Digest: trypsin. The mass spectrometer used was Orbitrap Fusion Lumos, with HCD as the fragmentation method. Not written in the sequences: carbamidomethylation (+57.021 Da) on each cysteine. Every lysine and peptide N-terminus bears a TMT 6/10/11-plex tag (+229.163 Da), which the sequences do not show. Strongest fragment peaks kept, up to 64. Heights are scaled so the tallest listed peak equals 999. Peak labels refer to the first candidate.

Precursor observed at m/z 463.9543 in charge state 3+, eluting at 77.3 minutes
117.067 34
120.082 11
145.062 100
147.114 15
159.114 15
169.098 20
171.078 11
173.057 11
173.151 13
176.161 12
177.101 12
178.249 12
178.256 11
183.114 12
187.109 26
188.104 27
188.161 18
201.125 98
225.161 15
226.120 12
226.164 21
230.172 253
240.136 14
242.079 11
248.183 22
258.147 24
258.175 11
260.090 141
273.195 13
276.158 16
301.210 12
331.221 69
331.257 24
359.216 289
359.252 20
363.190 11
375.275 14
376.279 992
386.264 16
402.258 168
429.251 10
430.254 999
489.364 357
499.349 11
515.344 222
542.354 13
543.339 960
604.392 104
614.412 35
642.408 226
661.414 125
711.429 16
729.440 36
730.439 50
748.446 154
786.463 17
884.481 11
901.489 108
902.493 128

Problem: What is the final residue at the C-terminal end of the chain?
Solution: Residue: lysine (K).

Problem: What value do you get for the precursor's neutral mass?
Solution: (m/z − 1.00728) × 3 = 1388.841 Da.

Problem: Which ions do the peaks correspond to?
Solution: 117.067 [int. SG-CO]; 145.062 [int. SG]; 159.114 [int. VS-CO]; 169.098 [int. VS-H2O]; 173.057 [int. GD]; 187.109 [int. VS]; 230.172 [whole tag]; 242.079 [int. SGD-H2O]; 260.090 [int. SGD]; 331.221 [a1]; 359.216 [b1]; 359.252 [y1-NH3]; 376.279 [y1]; 402.258 [a2]; 430.254 [b2]; 489.364 [y2]; 515.344 [a3]; 543.339 [b3]; 604.392 [y3]; 614.412 [a4]; 642.408 [b4]; 661.414 [y4]; 711.429 [b5-H2O]; 729.440 [b5]; 730.439 [y5-H2O]; 748.446 [y5]; 786.463 [b6]; 901.489 [b7]

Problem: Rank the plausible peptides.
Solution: {"EAIVSGDIK": 0.99}